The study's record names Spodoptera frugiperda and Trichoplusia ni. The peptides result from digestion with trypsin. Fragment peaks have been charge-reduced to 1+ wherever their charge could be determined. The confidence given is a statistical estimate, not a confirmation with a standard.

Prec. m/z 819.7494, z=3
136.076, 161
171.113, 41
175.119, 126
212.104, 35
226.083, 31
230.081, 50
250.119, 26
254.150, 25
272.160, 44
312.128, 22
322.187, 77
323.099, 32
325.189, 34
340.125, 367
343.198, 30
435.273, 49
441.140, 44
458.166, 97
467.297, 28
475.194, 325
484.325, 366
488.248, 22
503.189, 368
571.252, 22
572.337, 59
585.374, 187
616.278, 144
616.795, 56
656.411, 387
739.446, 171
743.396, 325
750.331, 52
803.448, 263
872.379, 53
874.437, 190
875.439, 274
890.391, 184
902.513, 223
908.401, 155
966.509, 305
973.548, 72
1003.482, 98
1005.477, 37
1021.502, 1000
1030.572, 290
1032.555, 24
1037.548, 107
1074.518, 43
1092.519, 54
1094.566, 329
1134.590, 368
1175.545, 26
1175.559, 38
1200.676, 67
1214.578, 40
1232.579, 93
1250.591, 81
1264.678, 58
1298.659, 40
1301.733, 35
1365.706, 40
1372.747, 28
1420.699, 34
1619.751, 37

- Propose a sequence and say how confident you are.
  {"LGTAYEDSAIATGLGAYM[Oxidation]ATPLVR": "firm"}

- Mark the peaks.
  - imm(Y), 136.076
- b2, 171.113
- y1, 175.119
- b3-H2O, 254.150
- b3, 272.160
- b4-H2O, 325.189
- b4, 343.198
- y4-NH3, 467.297
- y4, 484.325
- b5-H2O, 488.248
- y5, 585.374
- y6, 656.411
- y7-CH4SO, 739.446
- b7, 750.331
- y7, 803.448
- b9-H2O, 890.391
- y8-CH4SO, 902.513
- b9, 908.401
- y8, 966.509
- y9-CH4SO, 973.548
- b10-H2O, 1003.482
- y10-CH4SO, 1030.572
- y9, 1037.548
- b11-H2O, 1074.518
- b11, 1092.519
- y10, 1094.566
- b12-H2O, 1175.559
- y12-CH4SO, 1200.676
- b13-H2O, 1232.579
- b13, 1250.591
- y12, 1264.678
- b15, 1420.699

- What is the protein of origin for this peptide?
  Proteasome subunit beta (LOC113504182, A0A7E5WPS5, Trichoplusia ni), residues 174 to 197.

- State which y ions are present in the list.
  y1, y4, y5, y6, y7, y8, y9, y10 and y12.

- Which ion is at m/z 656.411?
  m/z 656.411 is y6: the last 6 residues (ATPLVR), charge 1+.